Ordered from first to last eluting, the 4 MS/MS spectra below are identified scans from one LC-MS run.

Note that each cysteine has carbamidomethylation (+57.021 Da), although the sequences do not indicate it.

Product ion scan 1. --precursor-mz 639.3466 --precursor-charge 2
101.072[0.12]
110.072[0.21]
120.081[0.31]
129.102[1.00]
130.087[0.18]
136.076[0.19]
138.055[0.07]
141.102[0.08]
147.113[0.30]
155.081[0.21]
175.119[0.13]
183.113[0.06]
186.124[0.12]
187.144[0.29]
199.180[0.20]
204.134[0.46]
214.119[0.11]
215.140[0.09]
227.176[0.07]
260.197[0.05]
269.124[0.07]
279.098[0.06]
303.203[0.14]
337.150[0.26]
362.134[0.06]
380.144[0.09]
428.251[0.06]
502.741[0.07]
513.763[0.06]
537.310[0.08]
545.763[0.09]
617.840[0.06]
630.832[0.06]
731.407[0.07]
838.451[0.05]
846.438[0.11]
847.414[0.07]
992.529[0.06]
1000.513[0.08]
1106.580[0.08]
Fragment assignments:
120.081,immonium F
129.102,y1-H2O
130.087,y1-NH3
147.113,y1
186.124,y2-H2O
204.134,y2
269.124,b3-NH3
303.203,y3
537.310,y5
630.832,precursor-NH3^2+
838.451,y8
992.529,y10
1106.580,y12
Peptide call: (carb)-KGGPGSTLSFVGK (firm, 99%)
Mods: carbamylation on the N-terminus; Calculated monoisotopic mass: 1276.6776 Da; Order not shown by the fragments: P4-G5, S6-L8, S9-F10

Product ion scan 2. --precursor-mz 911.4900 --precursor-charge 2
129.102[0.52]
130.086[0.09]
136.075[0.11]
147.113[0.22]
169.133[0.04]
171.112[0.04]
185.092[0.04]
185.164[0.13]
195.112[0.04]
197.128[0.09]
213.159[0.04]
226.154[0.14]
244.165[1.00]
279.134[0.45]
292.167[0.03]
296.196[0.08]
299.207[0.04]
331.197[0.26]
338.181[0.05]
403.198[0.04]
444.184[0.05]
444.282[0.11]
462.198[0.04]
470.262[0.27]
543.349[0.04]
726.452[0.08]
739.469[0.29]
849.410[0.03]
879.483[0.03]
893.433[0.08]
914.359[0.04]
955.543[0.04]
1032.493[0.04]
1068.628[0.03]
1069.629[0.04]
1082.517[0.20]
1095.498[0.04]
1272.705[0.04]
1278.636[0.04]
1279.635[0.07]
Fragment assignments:
129.102,y1-H2O
130.086,y1-NH3
136.075,immonium Y
147.113,y1
169.133,internal-PV-CO
185.092,internal-SP
185.164,internal-VL-CO
197.128,internal-PV
213.159,internal-VL
226.154,y2-H2O
244.165,y2
292.167,b2
296.196,internal-PVV
331.197,y3
403.198,b3-H2O
444.282,y4
462.198,internal-EQGF
543.349,y5
739.469,y7
849.410,b7-NH3
955.543,y9
1068.628,y10
1069.629,y10 13C
1082.517,b9
1278.636,b11
1279.635,b11 13C
Peptide call: KYEQGFITDPVVLSPK selected as M+1 (good, 90%)
Mods: none; Calculated monoisotopic mass: 1819.9720 Da; Order not shown by the fragments: K1-Y2, E3-F6, T8-D9, P10-V11

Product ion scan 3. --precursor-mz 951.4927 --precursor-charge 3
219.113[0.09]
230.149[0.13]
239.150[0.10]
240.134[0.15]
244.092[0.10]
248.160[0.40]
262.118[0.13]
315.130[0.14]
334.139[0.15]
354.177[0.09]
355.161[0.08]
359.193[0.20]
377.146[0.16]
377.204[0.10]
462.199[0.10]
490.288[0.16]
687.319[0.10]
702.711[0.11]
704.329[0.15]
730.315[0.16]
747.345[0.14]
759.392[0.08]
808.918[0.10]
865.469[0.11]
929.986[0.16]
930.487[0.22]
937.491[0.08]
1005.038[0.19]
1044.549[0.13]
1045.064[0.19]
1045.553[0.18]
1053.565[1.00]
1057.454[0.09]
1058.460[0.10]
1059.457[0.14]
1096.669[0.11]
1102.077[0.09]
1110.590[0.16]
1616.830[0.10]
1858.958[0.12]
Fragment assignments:
230.149,y2-H2O
244.092,internal-DQ
248.160,y2
262.118,b2
315.130,internal-ADQ
359.193,y3-H2O
377.146,b3
377.204,y3
490.288,y4
730.315,b6-NH3
747.345,b6
1005.038,y18^2+
1044.549,y19-H2O^2+
1053.565,y19^2+
1096.669,y10
1102.077,y20-NH3^2+
1110.590,y20^2+
Peptide call: (carb)-FADQKNPPNQSSNERPPSLLVIETK (good, 90%)
Mods: carbamylation on the N-terminus; Calculated monoisotopic mass: 2851.4464 Da; Order not shown by the fragments: F1-A2, Q4-K5, P8-R15, P16-V21, T24-K25

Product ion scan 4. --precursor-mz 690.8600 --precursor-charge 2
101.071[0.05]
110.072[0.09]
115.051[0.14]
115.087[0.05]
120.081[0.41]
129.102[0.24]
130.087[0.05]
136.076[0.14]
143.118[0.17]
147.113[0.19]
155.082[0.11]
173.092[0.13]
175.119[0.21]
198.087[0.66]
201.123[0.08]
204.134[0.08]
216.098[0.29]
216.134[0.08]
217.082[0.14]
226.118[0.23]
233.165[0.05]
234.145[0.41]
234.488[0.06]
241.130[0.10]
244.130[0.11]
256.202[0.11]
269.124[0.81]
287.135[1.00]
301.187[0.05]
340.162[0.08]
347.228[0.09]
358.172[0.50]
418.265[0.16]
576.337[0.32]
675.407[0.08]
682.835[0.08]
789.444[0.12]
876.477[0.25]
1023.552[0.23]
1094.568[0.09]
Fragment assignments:
115.051,b1
120.081,immonium F
129.102,y1-H2O
130.087,y1-NH3
147.113,y1
155.082,internal-TA-H2O
173.092,internal-TA
198.087,b2-H2O
201.123,internal-IS
216.098,b2
216.134,y2-H2O
226.118,internal-TAA-H2O
234.145,y2
244.130,internal-TAA
269.124,b3-H2O
287.135,b3
340.162,b4-H2O
347.228,y3
358.172,b4
418.265,y4
576.337,y6
675.407,y7
789.444,y8
876.477,y9
1023.552,y10
Peptide call: (carb)-ATAAFSNVGTAISK (firm, 99%)
Mods: carbamylation on the N-terminus; Calculated monoisotopic mass: 1379.7045 Da; Order not shown by the fragments: G9-T10

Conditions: Sample: Homo sapiens. Sample details: material: lung tissue; clinical group: lung squamous cell carcinoma tumor; method: label-free LC-MS/MS, Q Exactive, basic reversed-phase fractionation; fraction: bRPLC fraction 09. Proteins were subjected to digestion with trypsin. Fragmentation used: HCD.